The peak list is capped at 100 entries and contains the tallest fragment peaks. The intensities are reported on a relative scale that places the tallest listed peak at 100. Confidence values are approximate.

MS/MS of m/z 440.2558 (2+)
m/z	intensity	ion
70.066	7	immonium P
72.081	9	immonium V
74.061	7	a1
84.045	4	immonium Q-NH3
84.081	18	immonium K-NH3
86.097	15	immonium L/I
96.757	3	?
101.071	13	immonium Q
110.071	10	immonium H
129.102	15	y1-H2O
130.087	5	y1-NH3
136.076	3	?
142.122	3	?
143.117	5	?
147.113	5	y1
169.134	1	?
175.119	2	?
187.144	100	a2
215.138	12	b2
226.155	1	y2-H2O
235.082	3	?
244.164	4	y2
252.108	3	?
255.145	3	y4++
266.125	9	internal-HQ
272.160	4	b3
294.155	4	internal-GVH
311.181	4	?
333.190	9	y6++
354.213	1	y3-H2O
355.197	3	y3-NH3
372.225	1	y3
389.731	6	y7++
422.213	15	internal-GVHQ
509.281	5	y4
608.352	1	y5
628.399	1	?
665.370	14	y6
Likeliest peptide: TIGVHQPK
Reliability: 99%
Lower-ranked matches: nothing close
Formula: C39H66N12O11
Theoretical neutral mass: 878.4974 Da
Share of listed intensity explained: 92%
Observed mass: 878.497 Da

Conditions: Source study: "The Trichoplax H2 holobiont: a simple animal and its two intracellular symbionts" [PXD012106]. Biological source: Trichoplax sp. H2. The sample: material: whole animals. For digestion, trypsin was used. Peptides were fragmented with HCD and the spectra were recorded on Q Exactive.